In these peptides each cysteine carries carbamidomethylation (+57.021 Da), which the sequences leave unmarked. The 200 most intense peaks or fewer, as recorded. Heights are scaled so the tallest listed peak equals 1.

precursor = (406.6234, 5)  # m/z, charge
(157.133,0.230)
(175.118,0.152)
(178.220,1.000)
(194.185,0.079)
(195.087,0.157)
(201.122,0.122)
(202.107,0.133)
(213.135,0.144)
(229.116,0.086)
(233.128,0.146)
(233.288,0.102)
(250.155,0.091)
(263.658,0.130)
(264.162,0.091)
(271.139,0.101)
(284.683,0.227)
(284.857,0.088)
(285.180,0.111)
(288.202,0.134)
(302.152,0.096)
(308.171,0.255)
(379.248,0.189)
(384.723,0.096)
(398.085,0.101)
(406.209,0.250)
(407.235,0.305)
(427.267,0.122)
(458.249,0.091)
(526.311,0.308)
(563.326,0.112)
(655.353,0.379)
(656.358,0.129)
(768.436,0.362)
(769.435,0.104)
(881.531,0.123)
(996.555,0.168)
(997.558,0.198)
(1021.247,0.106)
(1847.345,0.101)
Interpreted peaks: 175.12 y1, 288.20 y2, 213.14 y3++, 526.31 y4, 263.66 y4++, 655.35 y5, 768.44 y6, 384.72 y6++, 881.53 y7, 996.56 y8, 427.27 b3, 157.13 a2, 201.12 int DI-CO, 229.12 int DI, 264.16 y4++ M+1, 656.36 y5 M+1, 769.44 y6 M+1, 997.56 y8 M+1
Candidate: ALK(gg)MSPYKDILETHLR - 0.90; or ALKMSPYK(gg)DILETHLR - 0.10
The doubt is over which residue is modified.
Mods: a diglycine remnant of ubiquitin on K3 | Chemical formula: C90H149N25O26S | Theoretical neutral mass: 2028.0826 Da | Explained intensity: 44% | Bonds covered: 9 of 15 | Protein: DNA-dependent protein kinase catalytic subunit (PRKDC, P78527) | Location: 1405-1420 | Observed mass: 2028.081 Da | Order not shown by the fragments: A1-K3, M4-K8

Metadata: organism=Homo sapiens. HEK293T lysates trypsin-digested; K-ε-GG ubiquitin remnant peptides enriched (PTMScan kit); EASY-nLC 1200 C18 120-min gradient; Orbitrap Fusion Lumos DDA, HCD 30%. Recorded for this sample: strain: HEK293T; material: cells; genotype: mysterin RING finger and ATPase mutant (H4014N/K2426A/K2775A) overexpression; extract: K-ε-GG ubiquitin remnant peptide enrichment. Proteins were proteolysed with trypsin. Spectra from Orbitrap Fusion Lumos, fragmentation method HCD.